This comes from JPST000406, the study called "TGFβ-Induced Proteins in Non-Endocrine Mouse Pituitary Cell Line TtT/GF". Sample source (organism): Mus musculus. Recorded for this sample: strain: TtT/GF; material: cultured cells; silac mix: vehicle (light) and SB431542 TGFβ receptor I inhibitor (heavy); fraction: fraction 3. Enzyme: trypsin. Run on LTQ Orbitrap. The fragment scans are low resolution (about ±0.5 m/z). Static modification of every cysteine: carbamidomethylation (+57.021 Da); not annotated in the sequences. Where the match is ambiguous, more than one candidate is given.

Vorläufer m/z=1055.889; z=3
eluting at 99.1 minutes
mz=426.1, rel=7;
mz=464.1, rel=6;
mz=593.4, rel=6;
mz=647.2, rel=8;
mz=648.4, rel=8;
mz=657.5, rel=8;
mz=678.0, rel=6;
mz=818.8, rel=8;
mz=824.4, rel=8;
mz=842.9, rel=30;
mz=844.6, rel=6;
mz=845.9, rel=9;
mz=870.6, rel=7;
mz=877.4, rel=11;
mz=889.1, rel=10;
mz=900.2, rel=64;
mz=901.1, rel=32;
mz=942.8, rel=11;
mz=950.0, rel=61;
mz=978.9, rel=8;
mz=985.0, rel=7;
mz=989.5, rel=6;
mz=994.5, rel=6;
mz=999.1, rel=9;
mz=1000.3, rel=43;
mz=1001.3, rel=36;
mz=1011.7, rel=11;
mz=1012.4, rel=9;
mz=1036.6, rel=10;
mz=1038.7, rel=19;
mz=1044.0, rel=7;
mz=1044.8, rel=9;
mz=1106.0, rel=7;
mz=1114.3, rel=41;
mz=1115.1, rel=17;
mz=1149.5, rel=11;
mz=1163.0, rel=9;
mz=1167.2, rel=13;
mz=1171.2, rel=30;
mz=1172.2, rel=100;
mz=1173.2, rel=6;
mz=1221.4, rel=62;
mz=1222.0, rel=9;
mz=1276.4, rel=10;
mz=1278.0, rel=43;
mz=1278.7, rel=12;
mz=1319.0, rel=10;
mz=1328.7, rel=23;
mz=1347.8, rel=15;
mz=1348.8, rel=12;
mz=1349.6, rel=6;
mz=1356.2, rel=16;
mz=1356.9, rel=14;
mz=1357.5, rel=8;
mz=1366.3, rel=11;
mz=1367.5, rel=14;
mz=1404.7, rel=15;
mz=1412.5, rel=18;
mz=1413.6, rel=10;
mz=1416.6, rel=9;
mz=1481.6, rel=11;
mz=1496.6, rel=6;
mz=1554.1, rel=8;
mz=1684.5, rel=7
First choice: VIQLGTLVDNLTVDPATGDILAGCHPNPMK[Label:13C(6)] - fairly confident, 90%
Formula: C131[13C]6H227N37O44S2
Calculated monoisotopic mass: 3164.6305 Da
Intensity explained: 43%
Bonds covered: 10 of 29
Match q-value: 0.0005
Peak labels:
mz=426.1, rel=7, id=?;
mz=464.1, rel=6, id=?;
mz=593.4, rel=6, id=?;
mz=647.2, rel=8, id=?;
mz=648.4, rel=8, id=?;
mz=657.5, rel=8, id=?;
mz=678.0, rel=6, id=?;
mz=818.8, rel=8, id=?;
mz=824.4, rel=8, id=b8;
mz=842.9, rel=30, id=y16²⁺;
mz=844.6, rel=6, id=?;
mz=845.9, rel=9, id=?;
mz=870.6, rel=7, id=?;
mz=877.4, rel=11, id=?;
mz=889.1, rel=10, id=?;
mz=900.2, rel=64, id=y17²⁺;
mz=901.1, rel=32, id=?;
mz=942.8, rel=11, id=y27³⁺;
mz=950.0, rel=61, id=y18²⁺;
mz=978.9, rel=8, id=?;
mz=985.0, rel=7, id=?;
mz=989.5, rel=6, id=?;
mz=994.5, rel=6, id=?;
mz=999.1, rel=9, id=?;
mz=1000.3, rel=43, id=y19²⁺;
mz=1001.3, rel=36, id=?;
mz=1011.7, rel=11, id=?;
mz=1012.4, rel=9, id=?;
mz=1036.6, rel=10, id=b10-NH3;
mz=1038.7, rel=19, id=?;
mz=1044.0, rel=7, id=?;
mz=1044.8, rel=9, id=?;
mz=1106.0, rel=7, id=?;
mz=1114.3, rel=41, id=y21²⁺;
mz=1115.1, rel=17, id=?;
mz=1149.5, rel=11, id=b11-NH3;
mz=1163.0, rel=9, id=?;
mz=1167.2, rel=13, id=?;
mz=1171.2, rel=30, id=y22²⁺;
mz=1172.2, rel=100, id=?;
mz=1173.2, rel=6, id=?;
mz=1221.4, rel=62, id=y23²⁺;
mz=1222.0, rel=9, id=?;
mz=1276.4, rel=10, id=?;
mz=1278.0, rel=43, id=y24²⁺;
mz=1278.7, rel=12, id=b25-H2O²⁺;
mz=1319.0, rel=10, id=?;
mz=1328.7, rel=23, id=?;
mz=1347.8, rel=15, id=y26-H2O²⁺;
mz=1348.8, rel=12, id=?;
mz=1349.6, rel=6, id=?;
mz=1356.2, rel=16, id=?;
mz=1356.9, rel=14, id=y26²⁺;
mz=1357.5, rel=8, id=?;
mz=1366.3, rel=11, id=?;
mz=1367.5, rel=14, id=?;
mz=1404.7, rel=15, id=?;
mz=1412.5, rel=18, id=?;
mz=1413.6, rel=10, id=?;
mz=1416.6, rel=9, id=?;
mz=1481.6, rel=11, id=b14;
mz=1496.6, rel=6, id=?;
mz=1554.1, rel=8, id=?;
mz=1684.5, rel=7, id=?